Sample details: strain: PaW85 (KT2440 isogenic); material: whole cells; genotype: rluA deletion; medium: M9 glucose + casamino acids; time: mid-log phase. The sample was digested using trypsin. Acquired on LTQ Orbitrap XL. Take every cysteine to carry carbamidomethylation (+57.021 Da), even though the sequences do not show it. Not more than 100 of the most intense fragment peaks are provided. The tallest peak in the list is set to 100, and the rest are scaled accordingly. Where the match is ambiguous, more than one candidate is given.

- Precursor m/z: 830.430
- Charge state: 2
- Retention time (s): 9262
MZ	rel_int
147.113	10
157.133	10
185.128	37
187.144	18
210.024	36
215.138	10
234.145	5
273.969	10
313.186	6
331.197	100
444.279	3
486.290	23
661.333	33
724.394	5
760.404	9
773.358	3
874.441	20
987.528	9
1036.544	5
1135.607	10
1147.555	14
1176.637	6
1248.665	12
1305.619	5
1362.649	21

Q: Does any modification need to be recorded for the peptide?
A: No, nothing to report.

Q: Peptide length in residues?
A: A total of 16 residues.

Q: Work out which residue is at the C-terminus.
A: That is lysine (K).

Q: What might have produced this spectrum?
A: LALGGTCLNVGCIPSK
Probability: 99%

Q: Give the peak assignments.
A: y3 (331.197), b2 (185.128), y6 (661.333), y13 (1362.649), y8 (874.441), y10 (1147.555), a2 (157.133), y1 (147.113), y9 (987.528), y7 (760.404), y3-H2O (313.186), y2 (234.145), y12 (1305.619), y4 (444.279)

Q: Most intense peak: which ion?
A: m/z 331.197 is identified as y3, representing the last 3 residues (PSK), charge 1+.

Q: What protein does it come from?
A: Dihydrolipoyl dehydrogenase (lpdG, P31052), residues 43 to 58; the same sequence is also encoded elsewhere (other genes: 6).

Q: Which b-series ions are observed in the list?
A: b2.